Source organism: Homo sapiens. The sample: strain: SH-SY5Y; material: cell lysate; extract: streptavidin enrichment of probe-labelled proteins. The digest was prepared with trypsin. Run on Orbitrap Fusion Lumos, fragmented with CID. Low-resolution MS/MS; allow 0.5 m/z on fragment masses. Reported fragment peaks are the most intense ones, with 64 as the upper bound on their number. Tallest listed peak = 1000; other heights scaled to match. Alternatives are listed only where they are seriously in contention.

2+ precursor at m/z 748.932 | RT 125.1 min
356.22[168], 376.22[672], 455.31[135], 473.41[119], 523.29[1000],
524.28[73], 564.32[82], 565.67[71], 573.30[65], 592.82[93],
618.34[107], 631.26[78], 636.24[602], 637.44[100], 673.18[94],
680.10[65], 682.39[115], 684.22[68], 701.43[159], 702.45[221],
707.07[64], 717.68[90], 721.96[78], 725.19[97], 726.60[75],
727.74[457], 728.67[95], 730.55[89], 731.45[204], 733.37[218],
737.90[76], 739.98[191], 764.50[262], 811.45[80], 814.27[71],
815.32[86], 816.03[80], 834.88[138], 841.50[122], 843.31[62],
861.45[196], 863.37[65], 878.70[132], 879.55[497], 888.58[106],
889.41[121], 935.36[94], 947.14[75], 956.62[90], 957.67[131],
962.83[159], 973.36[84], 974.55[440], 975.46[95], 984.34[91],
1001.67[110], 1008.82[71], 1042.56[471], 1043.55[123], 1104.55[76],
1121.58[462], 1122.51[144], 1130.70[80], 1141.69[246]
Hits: {"LLEVYDQLFK[TMT6plex]": "99%"}
Elemental formula: C69[13C]4H114N13[15N]O19; Cleavages seen: 7 of 9; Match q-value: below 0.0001; Protein's organism: Homo sapiens; Observed mass: 1495.849 Da; Order not shown by the fragments: L1-E3
Fragment annotation:
356.22[168] = b3, 376.22[672] = y1, 455.31[135] = b4, 473.41[119] = none, 523.29[1000] = y2,
524.28[73] = y2+i, 564.32[82] = none, 565.67[71] = none, 573.30[65] = none, 592.82[93] = none,
618.34[107] = b5, 631.26[78] = none, 636.24[602] = y3 or y8²⁺, 637.44[100] = none, 673.18[94] = none,
680.10[65] = none, 682.39[115] = none, 684.22[68] = none, 701.43[159] = none, 702.45[221] = none,
707.07[64] = none, 717.68[90] = none, 721.96[78] = none, 725.19[97] = none, 726.60[75] = none,
727.74[457] = none, 728.67[95] = none, 730.55[89] = none, 731.45[204] = none, 733.37[218] = b6,
737.90[76] = none, 739.98[191] = prec-H2O²⁺, 764.50[262] = y4, 811.45[80] = none, 814.27[71] = none,
815.32[86] = none, 816.03[80] = none, 834.88[138] = none, 841.50[122] = none, 843.31[62] = b7-H2O,
861.45[196] = b7, 863.37[65] = none, 878.70[132] = none, 879.55[497] = y5, 888.58[106] = none,
889.41[121] = none, 935.36[94] = none, 947.14[75] = none, 956.62[90] = none, 957.67[131] = none,
962.83[159] = none, 973.36[84] = none, 974.55[440] = b8, 975.46[95] = b8+i, 984.34[91] = none,
1001.67[110] = none, 1008.82[71] = none, 1042.56[471] = y6, 1043.55[123] = y6+i, 1104.55[76] = b9-NH3,
1121.58[462] = b9, 1122.51[144] = b9+i, 1130.70[80] = none, 1141.69[246] = y7